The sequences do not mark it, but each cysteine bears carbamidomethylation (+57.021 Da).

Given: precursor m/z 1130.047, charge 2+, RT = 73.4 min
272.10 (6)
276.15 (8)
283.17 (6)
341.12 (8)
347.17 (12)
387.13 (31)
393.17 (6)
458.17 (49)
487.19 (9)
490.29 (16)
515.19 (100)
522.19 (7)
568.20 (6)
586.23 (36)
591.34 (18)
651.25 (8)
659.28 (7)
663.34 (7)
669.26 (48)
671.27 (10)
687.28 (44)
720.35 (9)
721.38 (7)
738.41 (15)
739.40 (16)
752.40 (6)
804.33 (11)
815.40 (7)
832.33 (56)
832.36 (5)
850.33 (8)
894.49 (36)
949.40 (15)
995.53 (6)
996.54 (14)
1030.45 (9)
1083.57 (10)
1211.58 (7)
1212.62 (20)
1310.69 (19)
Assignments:
| m/z | ion |
|---|---|
| 276.15 | y2 +EK |
| 490.29 | y4 +TI |
| 591.34 | y5 +T |
| 738.41 | y6 +F |
| 894.49 | y8 +GV |
| 995.53 | y9 +T |
| 1310.69 | y12 +VES |
| 687.28 | b7 |
| 850.33 | b8 +Y |
| 949.40 | b9 +V |
| 721.38 | y6-NH3 |
| 669.26 | b7-H2O |
| 832.33 | b8-H2O |
| 1030.45 | b10-H2O |
| 659.28 | a7 |
Suggested sequence: WGEAGADYVVESTGVFTTIEK
Confidence: probable, 90%
Calculated mass: 2258.0743 Da; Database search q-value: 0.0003; Precursor neutral mass: 2258.079 Da; Residues whose order the peaks leave open: W1-D7, V10-S12, G14-V15, T18-I19, E20-K21

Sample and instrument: Digestion: trypsin. Measurements were performed with timsTOF Pro as the instrument.